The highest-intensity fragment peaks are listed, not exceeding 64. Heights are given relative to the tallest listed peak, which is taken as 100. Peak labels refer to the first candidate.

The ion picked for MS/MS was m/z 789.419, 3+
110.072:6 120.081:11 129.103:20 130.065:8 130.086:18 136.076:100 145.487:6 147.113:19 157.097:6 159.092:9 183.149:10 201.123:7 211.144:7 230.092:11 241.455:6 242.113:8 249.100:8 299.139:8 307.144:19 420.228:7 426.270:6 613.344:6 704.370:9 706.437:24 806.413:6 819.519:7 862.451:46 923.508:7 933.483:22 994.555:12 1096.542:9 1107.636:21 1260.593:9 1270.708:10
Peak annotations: 129.103 is y1-H2O, 130.086 is y1-NH3, 136.076 is imm. Y, 147.113 is y1, 157.097 is b3++, 183.149 is internal PL-CO, 211.144 is internal PL, 307.144 is y2, 420.228 is y3, 426.270 is b4, 704.370 is y6, 862.451 is y8, 923.508 is b9, 933.483 is y9, 994.555 is b10, 1096.542 is y10, 1107.636 is b11, 1270.708 is b12
Putative IDs:
* KSPLPIATDAIYYAGTGNLLC[Carbamidomethyl]K	confident
Elemental formula: C107H172N26O32S | Monoisotopic mass: 2365.2352 Da | Explained intensity: 71% | Bond coverage: 12 of 21 | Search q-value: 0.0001 | Order not shown by the fragments: K1-P3, P5-D9, G15-T16, G17-L19

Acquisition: Proteolysis: trypsin. Measured on Q Exactive.